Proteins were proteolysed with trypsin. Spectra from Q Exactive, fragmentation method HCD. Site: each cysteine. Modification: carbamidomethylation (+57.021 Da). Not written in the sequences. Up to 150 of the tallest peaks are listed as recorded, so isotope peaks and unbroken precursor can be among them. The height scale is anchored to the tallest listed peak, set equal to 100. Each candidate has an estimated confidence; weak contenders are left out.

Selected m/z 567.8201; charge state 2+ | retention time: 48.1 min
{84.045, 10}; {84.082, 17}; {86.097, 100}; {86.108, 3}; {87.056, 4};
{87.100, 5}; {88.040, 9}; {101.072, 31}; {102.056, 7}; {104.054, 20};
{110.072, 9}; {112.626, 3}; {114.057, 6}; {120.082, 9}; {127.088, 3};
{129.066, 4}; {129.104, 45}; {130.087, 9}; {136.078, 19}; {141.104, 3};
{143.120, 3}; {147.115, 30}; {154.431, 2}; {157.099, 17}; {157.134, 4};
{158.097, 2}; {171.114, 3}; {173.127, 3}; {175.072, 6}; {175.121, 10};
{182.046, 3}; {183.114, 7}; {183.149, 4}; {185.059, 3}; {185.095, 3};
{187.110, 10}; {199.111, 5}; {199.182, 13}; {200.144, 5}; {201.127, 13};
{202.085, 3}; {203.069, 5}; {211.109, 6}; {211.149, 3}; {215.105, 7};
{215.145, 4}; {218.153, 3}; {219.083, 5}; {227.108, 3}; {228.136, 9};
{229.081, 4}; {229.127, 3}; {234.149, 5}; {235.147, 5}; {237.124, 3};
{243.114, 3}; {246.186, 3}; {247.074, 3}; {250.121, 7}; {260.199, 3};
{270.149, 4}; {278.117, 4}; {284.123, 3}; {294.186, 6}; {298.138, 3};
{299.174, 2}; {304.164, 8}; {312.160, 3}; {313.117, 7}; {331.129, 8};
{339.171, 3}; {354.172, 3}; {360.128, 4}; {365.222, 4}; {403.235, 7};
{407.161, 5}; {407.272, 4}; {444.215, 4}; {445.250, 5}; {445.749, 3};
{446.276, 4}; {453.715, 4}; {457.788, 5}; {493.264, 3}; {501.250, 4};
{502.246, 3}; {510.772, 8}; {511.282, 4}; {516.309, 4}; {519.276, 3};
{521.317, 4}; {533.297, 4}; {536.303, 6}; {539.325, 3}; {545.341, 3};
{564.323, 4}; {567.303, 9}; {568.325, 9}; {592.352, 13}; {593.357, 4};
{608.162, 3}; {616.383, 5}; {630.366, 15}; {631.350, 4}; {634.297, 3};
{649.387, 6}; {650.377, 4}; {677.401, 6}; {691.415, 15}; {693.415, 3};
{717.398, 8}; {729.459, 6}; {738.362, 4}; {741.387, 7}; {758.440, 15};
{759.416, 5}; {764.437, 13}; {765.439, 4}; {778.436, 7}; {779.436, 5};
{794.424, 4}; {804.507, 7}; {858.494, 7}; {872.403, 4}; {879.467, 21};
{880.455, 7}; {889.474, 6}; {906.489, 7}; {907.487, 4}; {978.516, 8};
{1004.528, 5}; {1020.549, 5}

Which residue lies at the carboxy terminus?
Lysine, i.e. K.

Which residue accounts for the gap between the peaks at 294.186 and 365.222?
The residue matching the gap of 71.036 is alanine (A), residue mass 71.037.

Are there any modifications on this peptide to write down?
Nope.

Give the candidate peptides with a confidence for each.
DSQLVAGVAFK
Reliability: 0.99

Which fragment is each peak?
86.097 L/I immonium; 129.104 y1-H2O+; 101.072 Q immonium; 147.115 y1+; 84.082 K-NH3 immonium; 691.415 y7+; 592.352 y6+; 84.045 Q-NH3 immonium; 130.087 y1-NH3+; 88.040 a1+; 120.082 F immonium; 228.136 int. VAG; 331.129 b3+; 313.117 b3-H2O+; 804.507 y8+; 175.072 a2+; 294.186 y2+; 203.069 b2+; 87.100 L/I immonium 13C; 365.222 y3+; 521.317 y5+; 444.215 b4+; 593.357 y6+ 13C; 185.059 b2-H2O+; 299.174 int. AGVA

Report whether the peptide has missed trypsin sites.
None present.

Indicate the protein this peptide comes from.
T-complex protein 1 subunit eta (CCT7, Q99832), residues 207 to 217.

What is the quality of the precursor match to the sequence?
The error is +15.5 ppm, given a calculated m/z of 567.8113.

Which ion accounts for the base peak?
The peak at m/z 86.097 belongs to L/I immonium, i.e. the immonium ion of leucine or isoleucine.